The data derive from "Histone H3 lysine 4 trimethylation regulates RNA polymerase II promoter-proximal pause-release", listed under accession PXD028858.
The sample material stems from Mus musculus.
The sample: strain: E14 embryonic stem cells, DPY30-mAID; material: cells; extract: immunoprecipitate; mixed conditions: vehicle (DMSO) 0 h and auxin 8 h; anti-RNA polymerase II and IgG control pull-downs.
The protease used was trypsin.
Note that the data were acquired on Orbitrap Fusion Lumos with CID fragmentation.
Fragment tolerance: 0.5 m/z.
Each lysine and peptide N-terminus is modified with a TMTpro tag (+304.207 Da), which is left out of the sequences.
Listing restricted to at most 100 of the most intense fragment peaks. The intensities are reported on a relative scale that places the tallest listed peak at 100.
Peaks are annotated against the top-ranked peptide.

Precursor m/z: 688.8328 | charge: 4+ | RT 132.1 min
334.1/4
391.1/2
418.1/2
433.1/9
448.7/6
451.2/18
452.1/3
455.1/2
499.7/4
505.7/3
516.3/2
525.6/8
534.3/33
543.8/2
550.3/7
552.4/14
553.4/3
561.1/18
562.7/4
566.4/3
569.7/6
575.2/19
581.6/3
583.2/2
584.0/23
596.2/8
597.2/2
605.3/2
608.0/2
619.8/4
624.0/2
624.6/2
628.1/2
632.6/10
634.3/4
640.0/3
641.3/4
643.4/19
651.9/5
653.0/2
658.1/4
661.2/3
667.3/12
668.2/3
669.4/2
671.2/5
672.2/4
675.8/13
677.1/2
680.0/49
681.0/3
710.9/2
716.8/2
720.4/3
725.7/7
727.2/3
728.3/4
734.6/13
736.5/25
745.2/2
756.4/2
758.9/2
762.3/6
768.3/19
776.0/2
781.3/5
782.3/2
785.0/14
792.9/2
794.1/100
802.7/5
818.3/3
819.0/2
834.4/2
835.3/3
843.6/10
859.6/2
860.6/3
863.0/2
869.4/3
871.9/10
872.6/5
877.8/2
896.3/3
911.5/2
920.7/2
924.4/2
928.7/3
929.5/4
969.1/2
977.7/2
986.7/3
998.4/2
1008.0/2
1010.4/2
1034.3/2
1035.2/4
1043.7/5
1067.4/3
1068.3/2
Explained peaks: -
Peptide: unidentified